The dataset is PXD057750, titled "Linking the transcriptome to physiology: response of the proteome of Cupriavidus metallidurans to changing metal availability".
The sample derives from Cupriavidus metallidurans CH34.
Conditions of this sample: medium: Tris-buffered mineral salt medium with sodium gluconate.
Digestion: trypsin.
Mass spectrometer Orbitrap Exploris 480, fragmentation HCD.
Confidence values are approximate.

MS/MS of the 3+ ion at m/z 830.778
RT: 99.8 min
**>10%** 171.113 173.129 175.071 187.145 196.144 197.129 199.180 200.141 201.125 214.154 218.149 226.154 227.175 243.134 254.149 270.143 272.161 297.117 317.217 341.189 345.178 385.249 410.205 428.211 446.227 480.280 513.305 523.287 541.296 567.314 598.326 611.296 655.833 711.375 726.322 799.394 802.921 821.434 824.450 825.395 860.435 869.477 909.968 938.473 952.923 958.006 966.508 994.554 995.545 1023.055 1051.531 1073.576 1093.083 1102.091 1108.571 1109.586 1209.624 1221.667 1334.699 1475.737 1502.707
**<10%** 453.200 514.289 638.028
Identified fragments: 218.149 = y2 +AK, 317.217 = y3 +V, 480.280 = y4 +Y, 567.314 = y5 +S, 711.375 = y7 +GS, 824.450 = y8 +I, 994.554 = y10 +GI, 1109.586 = y11 +N[+0.9840], 1334.699 = y14 +PGA, 802.921 = y16^2+ +NR, 860.435 = y17^2+ +D, 909.968 = y18^2+ +V, 966.508 = y19^2+ +I, 1023.055 = y20^2+ +I, 1073.576 = y21^2+ +T, 1102.091 = y22^2+ +G, 175.071 = b2 +SS, 345.178 = b4 +IG, 446.227 = b5 +T, 200.141 = y2-H2O, 201.125 = y2-NH3, 958.006 = y19-NH3^2+, 1093.083 = y22-H2O^2+, 270.143 = b3-H2O, 428.211 = b5-H2O, 541.296 = b6-H2O, 171.113 = int. IG, 199.180 = int. II-CO, 227.175 = int. II, 254.149 = int. IGT-H2O, 272.161 = int. IGT
Rank 1: SSIGTIIVDNRPGAN[+0.9840]GIIGSSYVAK (98%)
Modifications: deamidation on N15 | Explained intensity: 66% | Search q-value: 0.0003 | Protein: Extra-cytoplasmic solute receptor protein (bug, Q1LFI6) | Position in protein: 55-79 | Species: Cupriavidus metallidurans | Neutral mass: 2489.312 Da